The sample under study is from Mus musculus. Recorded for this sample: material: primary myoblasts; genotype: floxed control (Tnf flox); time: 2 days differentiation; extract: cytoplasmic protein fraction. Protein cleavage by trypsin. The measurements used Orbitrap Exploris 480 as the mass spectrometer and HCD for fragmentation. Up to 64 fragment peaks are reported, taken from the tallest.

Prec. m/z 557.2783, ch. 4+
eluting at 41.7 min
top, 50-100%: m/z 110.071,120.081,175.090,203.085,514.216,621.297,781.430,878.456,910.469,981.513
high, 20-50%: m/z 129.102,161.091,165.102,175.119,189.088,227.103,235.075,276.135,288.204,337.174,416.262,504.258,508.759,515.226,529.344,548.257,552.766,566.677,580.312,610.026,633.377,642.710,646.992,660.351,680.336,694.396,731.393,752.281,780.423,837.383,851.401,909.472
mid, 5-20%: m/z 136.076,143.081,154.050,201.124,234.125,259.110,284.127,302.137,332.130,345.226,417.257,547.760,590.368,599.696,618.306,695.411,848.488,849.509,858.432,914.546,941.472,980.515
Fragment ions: 175.119 [y1] | 345.226 [y3] | 416.262 [y4] | 529.344 [y5] | 941.472 [y8] | 552.766 [y9^2] | 621.297 [y10^2] | 646.992 [y16^3] | 189.088 [b2] | 161.091 [a2] | 515.226 [internal-VHYD] | 110.071 [immonium H] | 120.081 [immonium F] | 136.076 [immonium Y]
Best hit: STVSHFNIVHYDC[+57.0215]HLAAVR
Confidence: 0.99
PTMs: carbamidomethylation on C13
Intensity explained: 24%
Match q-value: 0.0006
Species: Mus musculus
Precursor neutral mass: 2225.084 Da
Specificity: one end was not made by the enzyme